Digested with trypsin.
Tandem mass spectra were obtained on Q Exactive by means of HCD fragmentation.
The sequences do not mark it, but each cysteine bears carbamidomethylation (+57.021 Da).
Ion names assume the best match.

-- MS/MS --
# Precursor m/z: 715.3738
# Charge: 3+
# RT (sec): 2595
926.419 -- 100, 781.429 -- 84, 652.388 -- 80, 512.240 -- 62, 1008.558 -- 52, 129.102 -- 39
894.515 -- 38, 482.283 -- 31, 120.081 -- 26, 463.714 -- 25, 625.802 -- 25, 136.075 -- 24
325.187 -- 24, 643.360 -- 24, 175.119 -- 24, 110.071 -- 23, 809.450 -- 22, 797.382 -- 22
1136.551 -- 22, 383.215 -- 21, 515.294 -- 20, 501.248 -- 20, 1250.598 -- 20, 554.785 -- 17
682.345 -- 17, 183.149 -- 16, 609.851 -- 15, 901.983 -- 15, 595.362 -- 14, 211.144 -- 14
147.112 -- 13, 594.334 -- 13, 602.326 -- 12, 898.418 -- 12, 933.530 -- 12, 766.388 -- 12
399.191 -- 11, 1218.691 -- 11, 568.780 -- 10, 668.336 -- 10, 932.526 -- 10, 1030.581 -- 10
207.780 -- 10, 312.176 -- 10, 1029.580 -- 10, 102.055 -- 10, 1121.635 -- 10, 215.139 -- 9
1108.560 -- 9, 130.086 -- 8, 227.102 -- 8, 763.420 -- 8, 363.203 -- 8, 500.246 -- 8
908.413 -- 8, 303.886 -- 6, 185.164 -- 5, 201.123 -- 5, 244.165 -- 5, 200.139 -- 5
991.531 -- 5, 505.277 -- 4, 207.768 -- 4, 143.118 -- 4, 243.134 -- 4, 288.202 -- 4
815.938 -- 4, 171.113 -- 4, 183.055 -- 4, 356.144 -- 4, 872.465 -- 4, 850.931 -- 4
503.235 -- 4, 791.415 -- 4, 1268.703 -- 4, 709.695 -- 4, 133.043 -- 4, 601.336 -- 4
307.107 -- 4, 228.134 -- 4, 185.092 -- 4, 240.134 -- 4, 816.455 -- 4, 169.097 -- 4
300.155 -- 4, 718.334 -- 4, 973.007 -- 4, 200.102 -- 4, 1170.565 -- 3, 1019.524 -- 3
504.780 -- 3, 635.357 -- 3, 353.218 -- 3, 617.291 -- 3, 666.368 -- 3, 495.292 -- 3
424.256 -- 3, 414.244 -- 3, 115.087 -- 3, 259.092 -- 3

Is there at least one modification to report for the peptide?
Negative.

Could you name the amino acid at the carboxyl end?
R, that is, arginine.

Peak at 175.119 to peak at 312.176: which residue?
The gap equals 137.057 and corresponds to histidine (H), which has a residue mass of 137.059.

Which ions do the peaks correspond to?
102.055 -> imm E, 110.071 -> imm H, 143.118 -> internal GL-CO, 171.113 -> internal GL, 175.119 -> y1, 183.149 -> internal PL-CO, 185.092 -> b2, 200.139 -> internal LN-CO, 211.144 -> internal PL, 215.139 -> internal LE-CO, 227.102 -> internal PE, 228.134 -> internal LN, 243.134 -> internal LE, 259.092 -> internal EE, 300.155 -> internal LEG, 312.176 -> y2, 325.187 -> internal PLN, 356.144 -> internal PEE, 383.215 -> y3, 399.191 -> b7^2+, 463.714 -> b8^2+, 482.283 -> y4, 503.235 -> b9-H2O^2+, 504.780 -> y9^2+, 512.240 -> b9^2+, 568.780 -> b10^2+, 595.362 -> y5, 601.336 -> y11-NH3^2+, 609.851 -> y11^2+, 617.291 -> b11-NH3^2+, 625.802 -> b11^2+, 635.357 -> y6-NH3, 652.388 -> y6, 668.336 -> b6, 682.345 -> b12^2+, 709.695 -> prec-NH3^3+, 763.420 -> y7-H2O, 781.429 -> y7, 797.382 -> b7, 894.515 -> y8, 898.418 -> a8, 908.413 -> b8-H2O, 926.419 -> b8, 991.531 -> y9-NH3, 1008.558 -> y9, 1108.560 -> a10, 1121.635 -> y10, 1136.551 -> b10, 1218.691 -> y11, 1250.598 -> b11

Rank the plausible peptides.
PSRTPEEEPLNLEGLVAHR
ID confidence: very high
Other contenders: none

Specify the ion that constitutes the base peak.
What appears at m/z 926.419 is b8, namely the first 8 residues (PSRTPEEE), charge 1+.

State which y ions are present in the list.
y1, y2, y3, y4, y5, y6, y7, y8, y9, y10 and y11.